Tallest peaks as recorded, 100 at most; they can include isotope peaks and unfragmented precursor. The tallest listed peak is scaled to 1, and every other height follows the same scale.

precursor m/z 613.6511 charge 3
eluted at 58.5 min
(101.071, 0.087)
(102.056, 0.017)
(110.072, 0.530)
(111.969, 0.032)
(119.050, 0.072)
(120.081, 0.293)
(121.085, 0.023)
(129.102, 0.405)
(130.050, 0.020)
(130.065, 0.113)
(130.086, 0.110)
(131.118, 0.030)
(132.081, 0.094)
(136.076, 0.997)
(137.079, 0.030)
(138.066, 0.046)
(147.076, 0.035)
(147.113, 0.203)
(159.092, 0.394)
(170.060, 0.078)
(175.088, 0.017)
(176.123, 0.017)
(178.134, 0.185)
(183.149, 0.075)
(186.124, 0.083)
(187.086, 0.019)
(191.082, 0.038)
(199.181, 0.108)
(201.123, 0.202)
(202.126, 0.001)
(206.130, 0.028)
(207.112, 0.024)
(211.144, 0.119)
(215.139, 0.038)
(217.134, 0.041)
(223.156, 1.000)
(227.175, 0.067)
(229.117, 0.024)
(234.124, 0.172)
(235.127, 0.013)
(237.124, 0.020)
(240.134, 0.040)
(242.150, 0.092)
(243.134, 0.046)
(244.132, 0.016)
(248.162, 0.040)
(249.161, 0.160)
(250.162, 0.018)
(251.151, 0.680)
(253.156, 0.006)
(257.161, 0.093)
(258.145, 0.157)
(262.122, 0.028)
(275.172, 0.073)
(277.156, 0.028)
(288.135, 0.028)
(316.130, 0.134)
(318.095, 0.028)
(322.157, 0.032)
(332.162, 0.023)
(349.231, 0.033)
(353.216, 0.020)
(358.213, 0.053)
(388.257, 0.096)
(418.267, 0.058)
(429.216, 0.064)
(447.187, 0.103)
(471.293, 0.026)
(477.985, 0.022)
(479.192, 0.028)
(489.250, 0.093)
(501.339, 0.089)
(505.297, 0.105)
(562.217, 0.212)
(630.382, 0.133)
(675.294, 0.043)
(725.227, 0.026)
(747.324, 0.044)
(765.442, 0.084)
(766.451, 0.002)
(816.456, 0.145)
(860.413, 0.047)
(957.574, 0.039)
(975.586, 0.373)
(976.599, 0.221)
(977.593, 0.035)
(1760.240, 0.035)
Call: GKPFSDDLYWEILQK
ID confidence: very strong
Monoisotopic mass: 1837.9251 Da | Mass error: +3.5 ppm | Explained intensity: 41% | Bond coverage: 9 of 14 | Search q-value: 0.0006 | Protein: Outer membrane protein assembly factor BamA (TPE_0344, S5ZS06) | Position in protein: 57-71 | Neutral mass: 1837.931 Da | Stretches of unproven order: G1-K2, P3-D7
Fragment ions: 136.076 imm(Y) | 129.102 y1-H2O | 159.092 imm(W) | 120.081 imm(F) | 562.217 internal PFSDD | 147.113 y1 | 258.145 y2-NH3 | 816.456 y6 | 630.382 y5 | 130.086 y1-NH3 | 447.187 internal PFSD | 388.257 y3 | 257.161 y2-H2O | 501.339 y4 | 101.071 imm(Q) | 186.124 b2 | 275.172 y2 | 429.216 internal WEI | 860.413 b8 | 747.324 b7 | 675.294 internal PFSDDL | 137.079 imm(Y) M+1 | 479.192 internal YWE | 318.095 internal SDD | 207.112 b4-NH3++ | 332.162 internal PFS | 121.085 imm(F) M+1 | 102.056 imm(E)

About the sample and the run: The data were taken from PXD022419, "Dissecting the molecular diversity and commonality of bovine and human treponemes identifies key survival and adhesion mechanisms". Comparative genomics of bovine digital dermatitis treponemes, human treponemes and a bovine gastrointestinal treponeme, supported by shotgun proteomics of the sequenced strains grown in routine culture. Proteomes were used to confirm expression of genes unique to bovine strains, such as the phosphate utilisation cluster and the mannuronic acid sugar pathway. The sample: organism: Treponema pedis; material: cell pellet. Proteolysis was carried out with trypsin. Acquired on Q Exactive.